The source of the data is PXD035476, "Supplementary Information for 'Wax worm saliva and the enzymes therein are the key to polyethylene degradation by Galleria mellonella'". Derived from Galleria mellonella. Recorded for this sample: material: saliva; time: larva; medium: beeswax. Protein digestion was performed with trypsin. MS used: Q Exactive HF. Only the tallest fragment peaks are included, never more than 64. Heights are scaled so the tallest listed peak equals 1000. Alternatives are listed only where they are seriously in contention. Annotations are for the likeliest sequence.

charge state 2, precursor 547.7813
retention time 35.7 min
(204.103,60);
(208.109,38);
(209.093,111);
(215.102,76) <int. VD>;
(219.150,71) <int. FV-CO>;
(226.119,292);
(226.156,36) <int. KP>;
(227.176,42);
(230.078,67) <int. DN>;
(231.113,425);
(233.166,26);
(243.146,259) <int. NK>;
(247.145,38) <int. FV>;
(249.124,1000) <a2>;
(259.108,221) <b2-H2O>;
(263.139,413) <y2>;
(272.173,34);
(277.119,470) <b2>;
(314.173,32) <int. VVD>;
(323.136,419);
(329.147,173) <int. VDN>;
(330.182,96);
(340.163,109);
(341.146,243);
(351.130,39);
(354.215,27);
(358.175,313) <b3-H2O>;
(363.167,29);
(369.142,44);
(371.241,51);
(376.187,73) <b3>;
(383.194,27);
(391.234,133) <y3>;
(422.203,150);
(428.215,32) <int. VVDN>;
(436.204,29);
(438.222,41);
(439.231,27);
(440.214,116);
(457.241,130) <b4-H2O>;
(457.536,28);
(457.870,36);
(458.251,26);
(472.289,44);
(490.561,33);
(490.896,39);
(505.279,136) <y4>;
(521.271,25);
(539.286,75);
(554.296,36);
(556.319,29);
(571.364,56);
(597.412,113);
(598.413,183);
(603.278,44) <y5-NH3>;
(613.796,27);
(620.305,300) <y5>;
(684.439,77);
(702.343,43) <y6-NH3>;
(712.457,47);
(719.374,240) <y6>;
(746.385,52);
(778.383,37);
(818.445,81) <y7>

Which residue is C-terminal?
F, phenylalanine.

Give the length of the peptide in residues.
9 residues in total.

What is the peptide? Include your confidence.
EFVVDNKPF
Reliability: 99%
Lower-ranked matches: none in contention

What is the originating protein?
Arylphorin-like (LOC113516215, A0ABM3N0F0), residues 644 to 652.

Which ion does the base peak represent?
The ion at m/z 249.124 is a2, corresponding to the first 2 residues (EF), charge 1+, minus CO.